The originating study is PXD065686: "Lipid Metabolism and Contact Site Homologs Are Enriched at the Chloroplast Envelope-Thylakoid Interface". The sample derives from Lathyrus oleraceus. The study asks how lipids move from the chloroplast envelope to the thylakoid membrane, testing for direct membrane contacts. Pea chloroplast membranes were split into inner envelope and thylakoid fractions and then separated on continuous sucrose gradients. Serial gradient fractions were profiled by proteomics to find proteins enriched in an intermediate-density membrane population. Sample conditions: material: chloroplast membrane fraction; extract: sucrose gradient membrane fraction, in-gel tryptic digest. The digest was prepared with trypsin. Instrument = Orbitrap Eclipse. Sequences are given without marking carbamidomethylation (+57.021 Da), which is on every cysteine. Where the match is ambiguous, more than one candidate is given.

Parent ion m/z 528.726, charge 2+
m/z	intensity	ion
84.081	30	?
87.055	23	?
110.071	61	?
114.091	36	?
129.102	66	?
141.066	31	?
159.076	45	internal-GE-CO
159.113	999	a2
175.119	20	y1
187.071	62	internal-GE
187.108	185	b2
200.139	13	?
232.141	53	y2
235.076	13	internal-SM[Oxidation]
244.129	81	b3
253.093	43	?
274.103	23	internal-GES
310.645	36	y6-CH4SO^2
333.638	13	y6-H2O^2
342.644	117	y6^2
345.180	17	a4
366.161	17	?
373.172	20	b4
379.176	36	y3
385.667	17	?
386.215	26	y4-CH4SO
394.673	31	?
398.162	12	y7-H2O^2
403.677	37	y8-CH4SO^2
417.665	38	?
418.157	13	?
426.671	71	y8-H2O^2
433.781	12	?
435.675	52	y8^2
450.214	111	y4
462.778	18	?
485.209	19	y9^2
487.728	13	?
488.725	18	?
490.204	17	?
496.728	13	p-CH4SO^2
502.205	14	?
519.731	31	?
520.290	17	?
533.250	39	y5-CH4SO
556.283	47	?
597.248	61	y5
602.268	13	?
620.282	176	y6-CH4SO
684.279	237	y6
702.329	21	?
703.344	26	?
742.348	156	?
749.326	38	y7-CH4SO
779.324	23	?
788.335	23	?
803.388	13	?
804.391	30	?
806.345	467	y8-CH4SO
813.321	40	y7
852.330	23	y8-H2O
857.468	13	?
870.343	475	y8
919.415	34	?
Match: SVGESM[Oxidation]AM[Oxidation]GR
How sure: near certain, 99%
Runners-up: none
Modifications: oxidation on M6 and oxidation on M8 | Chemical formula: C39H69N13O17S2 | Calculated monoisotopic mass: 1055.4376 Da | Bonds covered: 9 of 9 | Protein: Carbamoyl phosphate synthase arginine-specific large chain, chloroplastic (KIW84_057661, A0A9D5AP59) | Protein positions: 457-466 | Observed mass: 1055.437 Da | Stretches of unproven order: none